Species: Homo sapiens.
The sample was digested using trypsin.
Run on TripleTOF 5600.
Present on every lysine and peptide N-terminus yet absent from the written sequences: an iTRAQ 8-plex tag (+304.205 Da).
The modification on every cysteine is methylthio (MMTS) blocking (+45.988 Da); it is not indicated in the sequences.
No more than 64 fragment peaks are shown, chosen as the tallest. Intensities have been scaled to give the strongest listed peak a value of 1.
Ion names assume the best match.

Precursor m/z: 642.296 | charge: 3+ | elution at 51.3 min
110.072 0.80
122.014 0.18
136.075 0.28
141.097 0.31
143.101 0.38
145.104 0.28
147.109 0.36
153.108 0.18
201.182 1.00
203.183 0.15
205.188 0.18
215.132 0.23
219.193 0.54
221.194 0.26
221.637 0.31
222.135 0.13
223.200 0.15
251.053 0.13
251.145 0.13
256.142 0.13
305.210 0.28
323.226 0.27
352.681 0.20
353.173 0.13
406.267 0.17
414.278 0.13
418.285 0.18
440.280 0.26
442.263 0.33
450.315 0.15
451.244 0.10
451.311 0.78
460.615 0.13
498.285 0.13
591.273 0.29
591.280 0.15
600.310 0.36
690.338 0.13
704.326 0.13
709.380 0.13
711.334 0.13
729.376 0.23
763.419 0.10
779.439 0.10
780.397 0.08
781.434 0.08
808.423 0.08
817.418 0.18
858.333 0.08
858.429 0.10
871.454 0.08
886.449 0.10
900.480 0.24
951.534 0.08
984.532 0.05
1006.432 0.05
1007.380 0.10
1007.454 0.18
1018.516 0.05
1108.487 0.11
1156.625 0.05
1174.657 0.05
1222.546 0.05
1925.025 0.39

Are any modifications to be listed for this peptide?
No, nothing to report.

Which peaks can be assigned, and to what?
110.072 (H immonium), 451.311 (y1), 600.310 (y2), 442.263 (b1), 221.637 (b1++), 591.273 (b2), 305.210 (tag ion), 900.480 (b5-H2O), 352.681 (b3++), 817.418 (b4), 414.278 (a1), 711.334 (y3-H2O), 1007.380 (y5)

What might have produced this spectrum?
HCLLTCEECK, very high

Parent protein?
OCIA domain-containing protein 2 (OCIAD2, Q56VL3), residues 129 to 138.

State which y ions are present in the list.
y1, y2 and y5.

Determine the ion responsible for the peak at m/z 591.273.
You are looking at b2 at m/z 591.273, which corresponds to the first 2 residues (HC), charge 1+.

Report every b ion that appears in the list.
b1, b2, b3 and b4.